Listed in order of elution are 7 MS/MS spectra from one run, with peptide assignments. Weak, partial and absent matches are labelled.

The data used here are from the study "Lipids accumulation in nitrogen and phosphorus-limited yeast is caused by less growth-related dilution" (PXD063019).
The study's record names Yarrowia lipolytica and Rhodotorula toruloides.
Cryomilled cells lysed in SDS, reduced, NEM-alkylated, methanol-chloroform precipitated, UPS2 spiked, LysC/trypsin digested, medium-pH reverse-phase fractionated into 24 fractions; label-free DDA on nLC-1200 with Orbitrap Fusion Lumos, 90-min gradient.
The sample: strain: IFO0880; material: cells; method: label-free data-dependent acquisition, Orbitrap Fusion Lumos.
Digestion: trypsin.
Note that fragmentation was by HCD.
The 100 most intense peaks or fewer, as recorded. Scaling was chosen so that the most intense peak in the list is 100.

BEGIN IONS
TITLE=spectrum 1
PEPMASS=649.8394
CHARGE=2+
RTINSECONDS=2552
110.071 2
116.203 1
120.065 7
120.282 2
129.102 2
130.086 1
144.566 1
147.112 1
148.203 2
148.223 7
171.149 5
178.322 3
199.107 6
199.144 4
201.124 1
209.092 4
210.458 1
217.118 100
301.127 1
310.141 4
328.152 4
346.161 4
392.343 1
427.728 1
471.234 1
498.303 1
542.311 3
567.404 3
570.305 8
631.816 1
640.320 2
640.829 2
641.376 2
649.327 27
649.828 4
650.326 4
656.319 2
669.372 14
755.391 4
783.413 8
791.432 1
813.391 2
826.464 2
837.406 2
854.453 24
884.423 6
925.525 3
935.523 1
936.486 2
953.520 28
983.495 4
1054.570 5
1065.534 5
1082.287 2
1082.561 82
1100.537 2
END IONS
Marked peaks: 120.065 -> y1, 217.118 -> y2, 346.161 -> y3, 1100.537 -> y10, 199.144 -> b2, 570.305 -> b5, 669.372 -> b6, 783.413 -> b7, 854.453 -> b8, 427.728 -> b8²⁺, 953.520 -> b9, 1082.561 -> b10, 199.107 -> y2-H2O, 328.152 -> y3-H2O, 936.486 -> b9-NH3, 1065.534 -> b10-NH3, 171.149 -> a2, 542.311 -> a5, 641.376 -> a6, 925.525 -> a9, 1054.570 -> a10, 301.127 -> int. YH, 471.234 -> int. VAYH, 110.071 -> imm H
Leading candidate: VVAYHVNAVEPT (0.99)
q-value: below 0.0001
Specificity: one end was not made by the enzyme

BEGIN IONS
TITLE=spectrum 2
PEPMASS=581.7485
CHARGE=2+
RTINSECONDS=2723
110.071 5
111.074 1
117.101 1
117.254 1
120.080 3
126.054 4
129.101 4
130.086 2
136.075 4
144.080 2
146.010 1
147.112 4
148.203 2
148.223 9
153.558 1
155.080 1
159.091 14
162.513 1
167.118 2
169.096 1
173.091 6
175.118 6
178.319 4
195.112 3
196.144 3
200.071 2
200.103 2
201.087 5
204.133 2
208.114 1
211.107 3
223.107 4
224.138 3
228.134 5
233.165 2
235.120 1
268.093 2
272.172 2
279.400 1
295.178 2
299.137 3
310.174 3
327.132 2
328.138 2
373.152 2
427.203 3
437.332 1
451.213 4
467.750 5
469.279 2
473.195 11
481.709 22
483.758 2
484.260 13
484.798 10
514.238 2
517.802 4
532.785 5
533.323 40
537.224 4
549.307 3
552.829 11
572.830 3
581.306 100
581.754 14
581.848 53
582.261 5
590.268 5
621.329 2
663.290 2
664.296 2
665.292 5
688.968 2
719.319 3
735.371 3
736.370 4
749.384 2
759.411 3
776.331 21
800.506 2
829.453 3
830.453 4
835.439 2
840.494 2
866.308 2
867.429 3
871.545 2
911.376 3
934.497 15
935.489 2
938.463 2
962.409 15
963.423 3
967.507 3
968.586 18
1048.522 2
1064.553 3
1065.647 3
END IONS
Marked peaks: 175.118 -> y1, 427.203 -> y3, 590.268 -> y4, 776.331 -> y6, 962.409 -> y7, 481.709 -> y7²⁺, 201.087 -> b2, 473.195 -> y7-NH3²⁺, 537.224 -> y8-H2O²⁺, 173.091 -> a2, 373.152 -> int. EWG, 110.071 -> imm H, 136.075 -> imm Y, 159.091 -> imm W, 111.074 -> imm H 13C
Leading candidate: AEWGEYHDR (0.99)
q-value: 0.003
Specificity: one end was not made by the enzyme

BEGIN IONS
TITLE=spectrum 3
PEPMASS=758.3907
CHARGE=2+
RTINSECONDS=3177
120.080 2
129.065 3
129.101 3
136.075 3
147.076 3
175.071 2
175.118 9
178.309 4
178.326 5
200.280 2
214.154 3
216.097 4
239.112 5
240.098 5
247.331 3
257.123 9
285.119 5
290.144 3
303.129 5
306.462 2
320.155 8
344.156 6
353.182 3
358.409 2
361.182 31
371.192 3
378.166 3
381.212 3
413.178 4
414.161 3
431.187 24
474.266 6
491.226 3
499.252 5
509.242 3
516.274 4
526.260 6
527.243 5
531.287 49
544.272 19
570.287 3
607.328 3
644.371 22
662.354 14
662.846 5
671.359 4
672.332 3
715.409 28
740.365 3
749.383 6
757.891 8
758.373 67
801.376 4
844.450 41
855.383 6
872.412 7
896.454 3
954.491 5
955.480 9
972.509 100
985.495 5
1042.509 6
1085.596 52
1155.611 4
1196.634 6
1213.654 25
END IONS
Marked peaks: 175.118 -> y1, 290.144 -> y2, 361.182 -> y3, 474.266 -> y4, 531.287 -> y5, 644.371 -> y6, 715.409 -> y7, 844.450 -> y8, 972.509 -> y9, 1085.596 -> y10, 1213.654 -> y11, 607.328 -> y11²⁺, 671.359 -> y12²⁺, 175.071 -> b2, 303.129 -> b3, 431.187 -> b4, 544.272 -> b5, 672.332 -> b6, 801.376 -> b7, 872.412 -> b8, 985.495 -> b9, 1042.509 -> b10, 1155.611 -> b11, 344.156 -> y3-NH3, 954.491 -> y9-H2O, 955.480 -> y9-NH3, 1196.634 -> y11-NH3, 662.354 -> y12-H2O²⁺, 662.846 -> y12-NH3²⁺, 285.119 -> b3-H2O, 413.178 -> b4-H2O, 414.161 -> b4-NH3, 526.260 -> b5-H2O, 527.243 -> b5-NH3, 855.383 -> b8-NH3, 147.076 -> a2, 516.274 -> a5, 749.383 -> prec-H2O²⁺, 216.097 -> int. SQ, 257.123 -> int. QQ, 353.182 -> int. IQE-H2O, 371.192 -> int. IQE, 499.252 -> int. QIQE
Leading candidate: SSQQIQEAIGIADR (0.99)
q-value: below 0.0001
Specificity: one end was not made by the enzyme

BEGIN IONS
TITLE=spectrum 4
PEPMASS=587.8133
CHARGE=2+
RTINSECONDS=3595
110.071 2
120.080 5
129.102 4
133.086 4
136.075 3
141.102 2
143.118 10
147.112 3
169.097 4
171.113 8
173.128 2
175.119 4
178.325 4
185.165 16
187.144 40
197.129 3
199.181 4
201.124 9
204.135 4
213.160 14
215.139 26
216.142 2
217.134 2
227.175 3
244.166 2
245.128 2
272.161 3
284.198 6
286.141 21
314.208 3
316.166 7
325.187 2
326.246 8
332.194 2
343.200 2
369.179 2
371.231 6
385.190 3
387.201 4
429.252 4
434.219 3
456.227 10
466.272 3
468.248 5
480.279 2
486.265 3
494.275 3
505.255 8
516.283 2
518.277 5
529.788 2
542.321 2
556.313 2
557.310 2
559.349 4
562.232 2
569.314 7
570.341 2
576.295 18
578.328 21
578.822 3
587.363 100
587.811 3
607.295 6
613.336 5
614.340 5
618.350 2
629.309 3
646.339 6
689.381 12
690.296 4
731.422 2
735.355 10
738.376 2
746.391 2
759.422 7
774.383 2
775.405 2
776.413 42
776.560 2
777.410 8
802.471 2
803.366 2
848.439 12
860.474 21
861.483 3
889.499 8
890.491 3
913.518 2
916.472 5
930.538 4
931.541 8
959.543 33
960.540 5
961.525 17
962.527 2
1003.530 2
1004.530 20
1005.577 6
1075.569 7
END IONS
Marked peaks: 175.119 -> y1, 434.219 -> y3, 505.255 -> y4, 576.295 -> y5, 689.381 -> y6, 776.413 -> y7, 889.499 -> y8, 1004.530 -> y9, 1075.569 -> y10, 171.113 -> b2, 286.141 -> b3, 486.265 -> b5, 468.248 -> b5-H2O, 143.118 -> a2, 578.822 -> prec-H2O²⁺, 272.161 -> int. SLA, 343.200 -> int. SLAA, 777.410 -> y7 13C
Leading candidate: VADISLAAW[+15.9949]GR (0.75)

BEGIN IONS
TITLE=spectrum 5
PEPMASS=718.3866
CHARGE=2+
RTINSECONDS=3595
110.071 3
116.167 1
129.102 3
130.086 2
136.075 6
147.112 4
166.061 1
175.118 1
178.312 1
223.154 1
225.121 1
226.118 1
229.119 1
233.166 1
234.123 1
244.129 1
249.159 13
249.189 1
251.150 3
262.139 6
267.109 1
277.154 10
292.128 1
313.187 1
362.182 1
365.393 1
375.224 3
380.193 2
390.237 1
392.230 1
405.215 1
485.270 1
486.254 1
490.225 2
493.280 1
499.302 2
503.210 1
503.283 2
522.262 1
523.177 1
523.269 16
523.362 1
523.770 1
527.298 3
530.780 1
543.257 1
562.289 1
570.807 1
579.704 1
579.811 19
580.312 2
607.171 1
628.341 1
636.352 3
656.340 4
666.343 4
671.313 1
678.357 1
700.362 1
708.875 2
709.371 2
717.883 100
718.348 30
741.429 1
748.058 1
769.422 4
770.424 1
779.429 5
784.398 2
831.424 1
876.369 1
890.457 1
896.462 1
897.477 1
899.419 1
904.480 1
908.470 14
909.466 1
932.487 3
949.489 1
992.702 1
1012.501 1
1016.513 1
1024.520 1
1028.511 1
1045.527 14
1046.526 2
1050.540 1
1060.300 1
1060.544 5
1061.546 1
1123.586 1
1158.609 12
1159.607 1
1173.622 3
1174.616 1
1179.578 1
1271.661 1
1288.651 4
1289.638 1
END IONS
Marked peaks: 147.112 -> y1, 262.139 -> y2, 375.224 -> y3, 503.283 -> y4, 666.343 -> y5, 779.429 -> y6, 908.470 -> y7, 1045.527 -> y8, 523.269 -> y8²⁺, 1158.609 -> y9, 579.811 -> y9²⁺, 636.352 -> y10²⁺, 277.154 -> b2, 390.237 -> b3, 527.298 -> b4, 656.340 -> b5, 769.422 -> b6, 932.487 -> b7, 1060.544 -> b8, 530.780 -> b8²⁺, 1173.622 -> b9, 1288.651 -> b10, 129.102 -> y1-H2O, 130.086 -> y1-NH3, 244.129 -> y2-H2O, 485.270 -> y4-H2O, 486.254 -> y4-NH3, 890.457 -> y7-H2O, 1028.511 -> y8-NH3, 570.807 -> y9-H2O²⁺, 522.262 -> b8-NH3²⁺, 249.159 -> a2, 499.302 -> a4, 628.341 -> a5, 741.429 -> a6, 708.875 -> prec-H2O²⁺, 709.371 -> prec-NH3²⁺, 717.883 -> prec²⁺, 223.154 -> int. LH-CO, 229.119 -> int. LD, 251.150 -> int. LH, 267.109 -> int. HE, 292.128 -> int. YQ, 362.182 -> int. LHE-H2O, 380.193 -> int. LHE, 405.215 -> int. LYQ, 493.280 -> int. ILHE, 543.257 -> int. HELY, 110.071 -> imm H, 136.075 -> imm Y, 523.770 -> y8²⁺ 13C, 580.312 -> y9²⁺ 13C, 770.424 -> b6 13C, 909.466 -> y7 13C, 1046.526 -> y8 13C, 1061.546 -> b8 13C, 1159.607 -> y9 13C, 1174.616 -> b9 13C
Leading candidate: YILHELYQLDK with an M+1 precursor (0.99)
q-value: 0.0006

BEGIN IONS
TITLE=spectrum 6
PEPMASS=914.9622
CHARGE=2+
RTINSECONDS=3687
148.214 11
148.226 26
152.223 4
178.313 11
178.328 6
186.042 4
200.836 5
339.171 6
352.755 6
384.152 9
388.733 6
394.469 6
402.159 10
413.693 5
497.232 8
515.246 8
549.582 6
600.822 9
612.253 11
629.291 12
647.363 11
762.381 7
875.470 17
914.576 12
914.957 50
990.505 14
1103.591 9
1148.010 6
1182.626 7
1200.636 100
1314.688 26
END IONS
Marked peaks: 647.363 -> y5, 762.381 -> y6, 875.470 -> y7, 990.505 -> y8, 1103.591 -> y9, 1200.636 -> y10, 600.822 -> y10²⁺, 1314.688 -> y11, 402.159 -> b5, 515.246 -> b6, 629.291 -> b7, 1182.626 -> y10-H2O, 384.152 -> b5-H2O, 497.232 -> b6-H2O, 612.253 -> b7-NH3, 914.957 -> prec²⁺
Leading candidate: AGSADLNPLDLDH[+15.9949]PIHK (0.35); AGSADLNPLDLDHPIH[+15.9949]K (0.35)
Same sequence; the site is what is uncertain.

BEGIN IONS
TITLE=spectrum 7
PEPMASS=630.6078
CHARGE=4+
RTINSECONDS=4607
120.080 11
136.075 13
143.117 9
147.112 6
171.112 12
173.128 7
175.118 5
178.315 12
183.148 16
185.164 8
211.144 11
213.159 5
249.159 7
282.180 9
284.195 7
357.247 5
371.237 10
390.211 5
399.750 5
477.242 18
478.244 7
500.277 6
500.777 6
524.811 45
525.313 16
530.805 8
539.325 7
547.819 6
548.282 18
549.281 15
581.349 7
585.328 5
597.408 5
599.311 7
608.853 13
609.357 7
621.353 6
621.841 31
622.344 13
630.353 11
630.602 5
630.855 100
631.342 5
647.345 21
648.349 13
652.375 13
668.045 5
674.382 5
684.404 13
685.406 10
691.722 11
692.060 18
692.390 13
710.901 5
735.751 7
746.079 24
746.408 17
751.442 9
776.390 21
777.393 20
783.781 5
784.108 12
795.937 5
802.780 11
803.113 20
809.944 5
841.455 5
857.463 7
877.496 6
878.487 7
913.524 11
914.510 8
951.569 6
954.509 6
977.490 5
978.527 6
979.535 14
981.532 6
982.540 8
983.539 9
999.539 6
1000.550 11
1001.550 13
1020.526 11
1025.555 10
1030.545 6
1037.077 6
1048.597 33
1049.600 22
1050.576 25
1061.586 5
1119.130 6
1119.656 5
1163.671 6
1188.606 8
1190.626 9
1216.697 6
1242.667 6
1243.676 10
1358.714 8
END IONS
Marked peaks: 147.112 -> y1, 357.247 -> y3, 581.349 -> y5, 652.375 -> y6, 751.442 -> y7, 951.569 -> y9, 1048.597 -> y10, 524.811 -> y10²⁺, 1119.656 -> y11, 1216.697 -> y12, 608.853 -> y12²⁺, 809.944 -> y16²⁺, 1001.550 -> y19²⁺, 668.045 -> y19³⁺, 1037.077 -> y20²⁺, 691.722 -> y20³⁺, 746.079 -> y21³⁺, 783.781 -> y22³⁺, 802.780 -> y23³⁺, 171.112 -> b2, 284.195 -> b3, 500.277 -> b5-H2O, 981.532 -> b9-NH3, 143.117 -> a2, 630.602 -> prec⁴⁺, 120.080 -> imm F, 136.075 -> imm Y, 525.313 -> y10²⁺ 13C, 609.357 -> y12²⁺ 13C, 692.060 -> y20³⁺ 13C, 692.390 -> y20³⁺ 13C2, 746.408 -> y21³⁺ 13C, 784.108 -> y22³⁺ 13C, 803.113 -> y23³⁺ 13C, 1049.600 -> y10 13C
Leading candidate: LGLYANIRPASFPAPSLVAHSPLK (0.99)
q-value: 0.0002
Specificity: one end was not made by the enzyme